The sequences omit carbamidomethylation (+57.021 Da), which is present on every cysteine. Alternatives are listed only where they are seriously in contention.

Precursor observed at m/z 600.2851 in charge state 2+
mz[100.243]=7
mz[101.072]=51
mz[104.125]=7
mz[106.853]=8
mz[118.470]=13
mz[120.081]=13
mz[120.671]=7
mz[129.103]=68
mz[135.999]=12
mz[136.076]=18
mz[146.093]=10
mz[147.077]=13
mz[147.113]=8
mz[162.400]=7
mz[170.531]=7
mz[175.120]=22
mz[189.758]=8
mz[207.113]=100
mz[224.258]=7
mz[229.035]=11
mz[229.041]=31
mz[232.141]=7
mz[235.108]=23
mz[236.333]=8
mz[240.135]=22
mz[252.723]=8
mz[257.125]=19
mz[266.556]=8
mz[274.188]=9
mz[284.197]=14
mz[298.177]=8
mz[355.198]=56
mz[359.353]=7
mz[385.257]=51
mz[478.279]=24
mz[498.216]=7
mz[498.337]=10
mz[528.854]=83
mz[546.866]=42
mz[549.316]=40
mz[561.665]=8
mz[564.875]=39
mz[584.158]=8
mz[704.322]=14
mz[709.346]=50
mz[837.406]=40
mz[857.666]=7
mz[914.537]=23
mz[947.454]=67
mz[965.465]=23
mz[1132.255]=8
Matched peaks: 175.120 is y1, 274.188 is y2, 478.279 is y4, 549.316 is y5, 709.346 is y6, 837.406 is y7, 965.465 is y8, 235.108 is b2, 207.113 is a2, 101.072 is Imm-Q, 120.081 is Imm-F
Sequence: SFQQCAGFVR, probability 0.99
Mods: only the fixed ones; Molecular formula: C52H78N16O15S; Monoisotopic mass: 1198.5553 Da; Precursor mass error: +0.3 ppm; Explained intensity: 34%; Backbone bonds with an ion: 7 of 9; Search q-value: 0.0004; From protein: S1 RNA-binding domain-containing protein 1 (Srbd1, Q497V5); Position in protein: 753-762

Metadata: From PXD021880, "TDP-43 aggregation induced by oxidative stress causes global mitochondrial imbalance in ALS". The sample analysed here came from Mus musculus. Tryptic digests of cells analysed on EASY-nLC 1000 coupled to Q Exactive HF, positive nanoESI, data-dependent top-20 HCD, MS1 120000 resolution, m/z 300-1800; searched with MaxQuant/Andromeda. The peptides result from digestion with trypsin. Instrument = Q Exactive HF. Peaks come from MaxQuant's processed lists, in which most multiply charged fragments are given as 1+.